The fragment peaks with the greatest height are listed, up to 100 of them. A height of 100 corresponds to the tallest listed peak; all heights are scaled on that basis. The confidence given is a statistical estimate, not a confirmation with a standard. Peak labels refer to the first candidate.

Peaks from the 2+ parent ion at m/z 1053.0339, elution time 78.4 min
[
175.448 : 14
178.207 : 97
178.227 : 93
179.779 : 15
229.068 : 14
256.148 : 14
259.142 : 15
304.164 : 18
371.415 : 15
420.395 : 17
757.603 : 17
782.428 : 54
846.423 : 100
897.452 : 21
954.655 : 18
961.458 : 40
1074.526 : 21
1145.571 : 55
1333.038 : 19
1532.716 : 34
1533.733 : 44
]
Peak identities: {"b(3)+": 304.164, "y(6)-CH4SO+": 782.428, "y(6)+": 846.423, "y(7)-CH4SO+": 897.452, "y(7)+": 961.458, "y(8)+": 1074.526, "y(9)+": 1145.571, "y(12)+": 1532.716}
Top hit: VGFVGISNWALDPAK[+114.0429]M[+15.9949]NR - fairly high
Modifications: a diglycine remnant of ubiquitin on K15 and oxidation on M16
Molecular formula: C93H145N27O27S
Precursor mass error: +0.4 ppm
Matched intensity: 47%
Taxon: Homo sapiens
Observed mass: 2104.053 Da
Residues whose order the peaks leave open: V1-F3, V4-I6, S7-W9, P13-R18

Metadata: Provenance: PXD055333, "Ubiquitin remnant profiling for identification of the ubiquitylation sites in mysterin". Biological source: Homo sapiens. Sample conditions: strain: HEK293T; material: cells; genotype: mysterin wild type overexpression; extract: K-ε-GG ubiquitin remnant peptide enrichment. The digesting enzyme was trypsin. MS2 spectra: HCD, acquired on Orbitrap Fusion Lumos.